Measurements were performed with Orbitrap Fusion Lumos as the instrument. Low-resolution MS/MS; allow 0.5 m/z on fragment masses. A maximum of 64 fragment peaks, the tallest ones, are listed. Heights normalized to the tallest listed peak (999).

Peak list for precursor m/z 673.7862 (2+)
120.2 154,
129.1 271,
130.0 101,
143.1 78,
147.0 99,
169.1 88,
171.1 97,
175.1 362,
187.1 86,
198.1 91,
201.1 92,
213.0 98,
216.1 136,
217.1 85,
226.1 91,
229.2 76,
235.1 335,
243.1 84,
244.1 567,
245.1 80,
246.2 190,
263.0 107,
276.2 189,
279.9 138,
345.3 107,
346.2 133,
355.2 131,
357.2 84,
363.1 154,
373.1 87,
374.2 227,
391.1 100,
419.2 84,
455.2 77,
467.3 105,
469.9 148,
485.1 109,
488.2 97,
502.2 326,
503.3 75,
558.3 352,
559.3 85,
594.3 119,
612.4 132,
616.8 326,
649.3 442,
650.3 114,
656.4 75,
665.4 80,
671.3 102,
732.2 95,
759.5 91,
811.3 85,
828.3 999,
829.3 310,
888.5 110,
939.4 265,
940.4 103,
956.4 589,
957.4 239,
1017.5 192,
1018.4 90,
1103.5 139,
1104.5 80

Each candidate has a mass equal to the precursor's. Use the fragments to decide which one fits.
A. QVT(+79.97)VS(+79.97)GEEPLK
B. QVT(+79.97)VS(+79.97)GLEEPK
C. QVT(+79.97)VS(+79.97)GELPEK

Choice B (QVT(+79.97)VS(+79.97)GLEEPK). Number of matched b and y ions: 4 for A, 7 for B and 5 for C.

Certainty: 98%
Explained peaks:
147.0  y1
244.1  y2
373.1  y3
502.2  y4
469.9  y8^2
732.2  b6
1103.5  b9
129.1  y1-H2O
226.1  y2-H2O
355.2  y3-H2O
485.1  y4-NH3
391.1  b3-H2O
828.3  b7-NH3
956.4  b8-H2O
503.3  y4 13C
829.3  b7-NH3 13C
957.4  b8-H2O 13C
1104.5  b9 13C